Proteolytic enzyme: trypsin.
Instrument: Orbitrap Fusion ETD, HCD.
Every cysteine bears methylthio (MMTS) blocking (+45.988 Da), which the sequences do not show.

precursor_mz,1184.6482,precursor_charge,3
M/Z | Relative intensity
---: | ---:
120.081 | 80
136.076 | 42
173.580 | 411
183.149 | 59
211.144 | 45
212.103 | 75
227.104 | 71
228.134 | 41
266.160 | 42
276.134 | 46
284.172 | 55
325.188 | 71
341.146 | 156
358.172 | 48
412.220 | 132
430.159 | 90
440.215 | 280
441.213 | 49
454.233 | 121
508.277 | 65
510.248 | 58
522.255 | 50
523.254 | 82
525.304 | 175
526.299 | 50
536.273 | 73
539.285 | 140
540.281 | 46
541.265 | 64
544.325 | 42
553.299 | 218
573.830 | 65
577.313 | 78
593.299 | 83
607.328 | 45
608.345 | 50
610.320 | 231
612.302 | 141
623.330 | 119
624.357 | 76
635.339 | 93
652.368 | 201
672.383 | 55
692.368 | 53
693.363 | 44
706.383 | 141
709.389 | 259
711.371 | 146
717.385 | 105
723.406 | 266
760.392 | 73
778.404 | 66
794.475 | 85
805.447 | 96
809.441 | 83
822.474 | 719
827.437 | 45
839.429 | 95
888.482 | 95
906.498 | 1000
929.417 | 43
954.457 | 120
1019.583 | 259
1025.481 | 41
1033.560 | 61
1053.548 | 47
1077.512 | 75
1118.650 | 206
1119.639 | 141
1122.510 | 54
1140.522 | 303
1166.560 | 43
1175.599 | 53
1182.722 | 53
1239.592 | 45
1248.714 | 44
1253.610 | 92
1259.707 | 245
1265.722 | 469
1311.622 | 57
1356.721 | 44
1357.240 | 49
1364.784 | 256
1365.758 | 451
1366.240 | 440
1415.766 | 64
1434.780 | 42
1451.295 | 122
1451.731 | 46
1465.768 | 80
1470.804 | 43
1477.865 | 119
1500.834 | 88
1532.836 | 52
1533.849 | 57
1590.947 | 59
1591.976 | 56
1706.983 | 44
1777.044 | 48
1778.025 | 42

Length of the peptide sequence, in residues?
Its length is 32 residues.

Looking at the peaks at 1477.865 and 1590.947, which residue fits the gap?
Delta = 113.082; match: leucine or isoleucine (L/I) (residue mass 113.084).

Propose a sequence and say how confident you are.
#1 LPENVVAVPNLSEAVQDADLLVFVIPHQFIHK | 99%

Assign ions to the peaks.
{"y7": 906.498, "b8": 822.474, "y10": 1265.722, "int(PENV)": 440.215, "b7": 723.406, "y8": 1019.583, "y11": 1364.784, "int(PENVVA)": 610.320, "b5": 553.299, "y9": 1118.650, "b6": 652.368, "a5": 525.304, "int(PEN)": 341.146, "int(PNLSEA)": 612.302, "b7-NH3": 706.383, "int(PENVV)": 539.285, "int(PNLS)": 412.220, "b4": 454.233, "int(PHQFI)": 623.330, "y12": 1477.865, "b8-NH3": 805.447, "b6-NH3": 635.339, "int(QDAD)": 430.159, "a8": 794.475, "y6": 809.441, "imm. F": 120.081, "int(PN)": 212.103, "int(PHQFIH)": 760.392, "b5-NH3": 536.273, "int(PE)": 227.104, "int(PNL)": 325.188, "int(PNLSE)": 541.265, "b14-H2O": 1415.766, "b10": 1033.560, "y13": 1590.947, "a2": 183.149, "int(PHQF)": 510.248, "b15 M+1": 1533.849, "y2": 284.172, "y5": 672.383, "b15": 1532.836, "y24-NH3^2": 1357.240, "int(QF)": 276.134, "b2": 211.144, "y24-H2O^2": 1356.721, "y2-H2O": 266.160, "y4": 544.325, "int(NL)": 228.134}

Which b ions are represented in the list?
b2, b4, b5, b6, b7, b8, b10 and b15.

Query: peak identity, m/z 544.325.
The identity of the m/z 544.325 peak is y4: the last 4 residues (FIHK), charge 1+.

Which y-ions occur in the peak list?
y2, y4, y5, y6, y7, y8, y9, y10, y11, y12 and y13.